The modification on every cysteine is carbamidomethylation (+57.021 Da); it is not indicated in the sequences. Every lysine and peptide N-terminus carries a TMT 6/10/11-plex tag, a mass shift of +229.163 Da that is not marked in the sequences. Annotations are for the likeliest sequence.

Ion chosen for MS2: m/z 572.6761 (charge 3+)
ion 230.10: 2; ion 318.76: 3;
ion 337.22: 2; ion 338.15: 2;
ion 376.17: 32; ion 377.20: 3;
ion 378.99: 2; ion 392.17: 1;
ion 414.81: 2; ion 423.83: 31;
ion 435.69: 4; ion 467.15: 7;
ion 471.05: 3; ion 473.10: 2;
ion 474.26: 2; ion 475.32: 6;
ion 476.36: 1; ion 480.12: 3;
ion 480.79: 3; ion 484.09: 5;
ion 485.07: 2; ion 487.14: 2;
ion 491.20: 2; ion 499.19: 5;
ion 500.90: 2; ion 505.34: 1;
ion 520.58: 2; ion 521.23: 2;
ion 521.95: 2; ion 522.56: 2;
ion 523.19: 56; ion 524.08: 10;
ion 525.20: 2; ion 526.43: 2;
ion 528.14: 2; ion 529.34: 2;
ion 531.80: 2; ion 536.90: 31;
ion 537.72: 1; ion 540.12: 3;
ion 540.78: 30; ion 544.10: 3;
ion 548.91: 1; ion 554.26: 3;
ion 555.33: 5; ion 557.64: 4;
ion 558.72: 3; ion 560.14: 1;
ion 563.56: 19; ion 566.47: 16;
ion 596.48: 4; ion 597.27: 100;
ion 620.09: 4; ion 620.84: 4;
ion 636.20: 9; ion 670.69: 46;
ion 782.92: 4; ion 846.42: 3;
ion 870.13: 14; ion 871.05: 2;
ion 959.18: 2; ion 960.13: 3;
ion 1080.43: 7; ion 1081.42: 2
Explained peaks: 318.76 -> y3++; 376.17 -> y1; 377.20 -> y1 isotope; 423.83 -> y5++; 435.69 -> b5++; 467.15 -> y6++; 484.09 -> b6++; 523.19 -> y2; 524.08 -> y2 isotope; 540.78 -> b7++; 566.47 -> parent-H2O+++; 597.27 -> b8++; 620.09 -> b3; 636.20 -> y3; 670.69 -> b9++; 846.42 -> y5; 870.13 -> b5; 871.05 -> b5 isotope; 1080.43 -> b7; 1081.42 -> b7 isotope
Interpretation: YNIYSPLLFK (prob. 0.99)
PTMs: only the fixed ones | Chemical formula: C79[13C]8H132N14[15N]2O19 | Calculated monoisotopic mass: 1715.0064 Da | Backbone bonds with an ion: 7 of 9 | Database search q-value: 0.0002 | Neutral mass: 1715.006 Da | Residues the ladder does not order: Y1-I3

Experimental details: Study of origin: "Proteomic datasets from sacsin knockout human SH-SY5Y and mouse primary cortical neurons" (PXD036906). Material from Mus musculus was analysed. Proteolysis was carried out with trypsin. The peptide ions were fragmented by CID. Fragments were measured at unit resolution, so match them within 0.5 m/z.